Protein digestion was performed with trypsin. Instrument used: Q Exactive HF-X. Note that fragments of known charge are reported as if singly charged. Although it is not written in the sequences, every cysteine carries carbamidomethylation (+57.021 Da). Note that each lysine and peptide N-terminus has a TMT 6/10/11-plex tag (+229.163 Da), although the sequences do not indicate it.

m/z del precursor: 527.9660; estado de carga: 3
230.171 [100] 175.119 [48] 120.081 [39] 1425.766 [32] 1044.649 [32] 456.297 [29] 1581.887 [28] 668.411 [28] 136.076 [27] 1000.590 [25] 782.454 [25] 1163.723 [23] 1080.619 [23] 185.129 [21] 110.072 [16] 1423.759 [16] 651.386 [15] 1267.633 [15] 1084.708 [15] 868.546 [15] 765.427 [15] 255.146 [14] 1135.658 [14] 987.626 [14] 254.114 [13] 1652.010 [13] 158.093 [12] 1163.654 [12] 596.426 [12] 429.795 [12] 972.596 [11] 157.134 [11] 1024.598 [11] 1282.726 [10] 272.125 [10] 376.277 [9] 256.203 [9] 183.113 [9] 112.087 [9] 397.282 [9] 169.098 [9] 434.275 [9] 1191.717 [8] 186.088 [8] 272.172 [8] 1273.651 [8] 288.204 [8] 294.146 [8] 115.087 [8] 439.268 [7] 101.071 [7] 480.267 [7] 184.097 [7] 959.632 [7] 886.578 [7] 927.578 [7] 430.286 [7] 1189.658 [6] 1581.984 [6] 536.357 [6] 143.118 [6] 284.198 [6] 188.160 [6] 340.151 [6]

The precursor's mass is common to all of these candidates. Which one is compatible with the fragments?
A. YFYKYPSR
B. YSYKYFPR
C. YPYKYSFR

The answer is YSYKYFPR, option B.

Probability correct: 0.99
Fragment ions: whole tag at 230.171, y1 at 175.119, imm F at 120.081, precursor at 1581.887, imm Y at 136.076, b4 at 1000.590, y2-17 at 255.146, a5 at 1135.658, y1-17 at 158.093, b5 at 1163.654, a4 at 972.596, imm R-17 at 112.087, y2 at 272.172, b2 at 480.267, y7 at 1189.658